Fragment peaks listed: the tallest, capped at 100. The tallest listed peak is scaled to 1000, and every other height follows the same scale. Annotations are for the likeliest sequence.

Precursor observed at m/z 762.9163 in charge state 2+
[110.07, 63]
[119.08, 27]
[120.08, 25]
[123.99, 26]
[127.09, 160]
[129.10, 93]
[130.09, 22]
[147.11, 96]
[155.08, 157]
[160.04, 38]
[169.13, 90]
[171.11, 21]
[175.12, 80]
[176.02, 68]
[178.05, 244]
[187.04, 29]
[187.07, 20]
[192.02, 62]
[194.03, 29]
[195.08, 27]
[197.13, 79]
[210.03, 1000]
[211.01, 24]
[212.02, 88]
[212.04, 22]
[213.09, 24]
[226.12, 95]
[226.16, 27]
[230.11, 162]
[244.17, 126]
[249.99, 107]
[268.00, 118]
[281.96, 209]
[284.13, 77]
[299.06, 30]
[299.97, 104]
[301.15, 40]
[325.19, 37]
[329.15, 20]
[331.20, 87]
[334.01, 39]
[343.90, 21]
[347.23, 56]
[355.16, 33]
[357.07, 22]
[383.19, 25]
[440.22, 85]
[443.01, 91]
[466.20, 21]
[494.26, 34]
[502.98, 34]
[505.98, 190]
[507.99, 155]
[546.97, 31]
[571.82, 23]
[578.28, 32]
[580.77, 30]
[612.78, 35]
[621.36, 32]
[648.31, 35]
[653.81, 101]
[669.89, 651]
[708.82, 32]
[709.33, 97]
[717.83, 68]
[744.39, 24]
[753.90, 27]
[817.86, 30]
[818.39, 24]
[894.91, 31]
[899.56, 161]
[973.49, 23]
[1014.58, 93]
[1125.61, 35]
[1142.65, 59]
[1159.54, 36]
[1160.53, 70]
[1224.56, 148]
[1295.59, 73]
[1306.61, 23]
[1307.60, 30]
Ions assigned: {"y12(2+)": 669.89, "y8": 899.56, "y1": 147.11, "y9": 1014.58, "y1-H2O": 129.10, "internal-PVQD": 440.22, "b3": 284.13, "y10": 1142.65, "y3": 347.23, "internal-PVQ": 325.19, "y10-NH3": 1125.61, "y11(2+)": 621.36, "b4": 383.19, "y10(2+)": 571.82, "y1-NH3": 130.09, "b2": 187.07}
Candidates, best first:
1. GEPVQDPDKIVSLK: near certain
Modified residues: none
Molecular formula: C67H113N17O23
Calculated monoisotopic mass: 1523.8195 Da
Cleavages seen: 7 of 13
Measured neutral mass: 1523.818 Da
Residues whose order the peaks leave open: G1-E2, P7-V11, S12-L13

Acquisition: The proteins were cleaved with trypsin. The instrument used was Q Exactive.